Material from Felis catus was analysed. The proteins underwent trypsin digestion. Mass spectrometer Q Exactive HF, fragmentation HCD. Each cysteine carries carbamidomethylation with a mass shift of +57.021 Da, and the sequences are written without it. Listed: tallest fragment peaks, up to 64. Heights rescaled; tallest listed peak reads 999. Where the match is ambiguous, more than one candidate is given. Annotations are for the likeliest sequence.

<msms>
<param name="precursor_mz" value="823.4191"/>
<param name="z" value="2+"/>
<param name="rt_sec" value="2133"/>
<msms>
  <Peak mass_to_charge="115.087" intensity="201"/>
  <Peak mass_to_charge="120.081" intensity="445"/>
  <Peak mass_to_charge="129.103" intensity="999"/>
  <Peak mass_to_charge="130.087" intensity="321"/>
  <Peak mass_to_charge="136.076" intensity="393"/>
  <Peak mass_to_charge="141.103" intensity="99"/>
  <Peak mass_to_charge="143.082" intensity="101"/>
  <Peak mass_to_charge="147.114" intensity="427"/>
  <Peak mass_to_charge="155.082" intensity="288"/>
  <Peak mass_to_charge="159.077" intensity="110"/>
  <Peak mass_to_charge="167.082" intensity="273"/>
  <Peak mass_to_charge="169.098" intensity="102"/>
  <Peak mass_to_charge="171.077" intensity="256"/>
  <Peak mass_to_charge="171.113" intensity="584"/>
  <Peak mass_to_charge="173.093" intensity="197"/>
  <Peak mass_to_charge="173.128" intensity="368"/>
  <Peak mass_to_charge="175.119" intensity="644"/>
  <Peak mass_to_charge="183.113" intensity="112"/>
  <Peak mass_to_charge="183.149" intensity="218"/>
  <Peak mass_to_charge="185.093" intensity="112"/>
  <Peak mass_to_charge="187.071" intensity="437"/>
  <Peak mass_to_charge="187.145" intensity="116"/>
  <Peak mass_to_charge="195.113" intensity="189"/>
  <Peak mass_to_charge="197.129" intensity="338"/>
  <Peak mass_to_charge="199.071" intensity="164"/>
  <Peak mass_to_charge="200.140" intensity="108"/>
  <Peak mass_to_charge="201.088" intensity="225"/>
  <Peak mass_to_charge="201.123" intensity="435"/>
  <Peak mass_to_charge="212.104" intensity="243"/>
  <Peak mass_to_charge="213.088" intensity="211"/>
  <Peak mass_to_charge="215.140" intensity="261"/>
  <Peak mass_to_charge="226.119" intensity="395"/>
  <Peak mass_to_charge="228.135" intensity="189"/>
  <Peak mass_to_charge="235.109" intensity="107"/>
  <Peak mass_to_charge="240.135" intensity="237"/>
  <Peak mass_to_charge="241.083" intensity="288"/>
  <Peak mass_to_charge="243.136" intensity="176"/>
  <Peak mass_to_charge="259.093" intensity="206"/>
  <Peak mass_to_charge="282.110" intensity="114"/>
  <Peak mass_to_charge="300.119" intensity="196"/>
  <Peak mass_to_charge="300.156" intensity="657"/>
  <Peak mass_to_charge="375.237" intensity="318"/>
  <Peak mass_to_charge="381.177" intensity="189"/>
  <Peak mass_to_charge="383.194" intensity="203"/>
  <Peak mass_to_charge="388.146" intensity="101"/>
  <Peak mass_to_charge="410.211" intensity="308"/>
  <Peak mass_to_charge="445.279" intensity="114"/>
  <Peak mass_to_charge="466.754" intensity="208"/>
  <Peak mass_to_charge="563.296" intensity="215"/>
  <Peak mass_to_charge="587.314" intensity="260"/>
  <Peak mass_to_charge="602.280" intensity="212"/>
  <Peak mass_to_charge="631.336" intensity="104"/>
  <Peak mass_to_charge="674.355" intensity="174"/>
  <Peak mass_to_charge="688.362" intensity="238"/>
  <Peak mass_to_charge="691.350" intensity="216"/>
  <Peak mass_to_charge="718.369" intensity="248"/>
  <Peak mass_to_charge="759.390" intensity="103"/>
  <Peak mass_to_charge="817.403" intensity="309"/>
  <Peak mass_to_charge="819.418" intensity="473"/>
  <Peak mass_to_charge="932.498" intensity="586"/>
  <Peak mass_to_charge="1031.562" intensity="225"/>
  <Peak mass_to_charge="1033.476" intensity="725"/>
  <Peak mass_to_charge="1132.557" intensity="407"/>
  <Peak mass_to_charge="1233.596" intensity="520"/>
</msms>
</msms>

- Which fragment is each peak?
  175.119 → y1 +R
375.237 → y3 +SL
587.314 → y5 +PD
688.362 → y6 +T
817.403 → y7 +E
1033.476 → y9 +TD
1132.557 → y10 +V
1233.596 → y11 +T
171.113 → b2 +LG
300.156 → b3 +E
282.110 → int. PDS-H2O
300.119 → int. PDS

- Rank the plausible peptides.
  LGELTVTDETPDSLR (confidence 99%)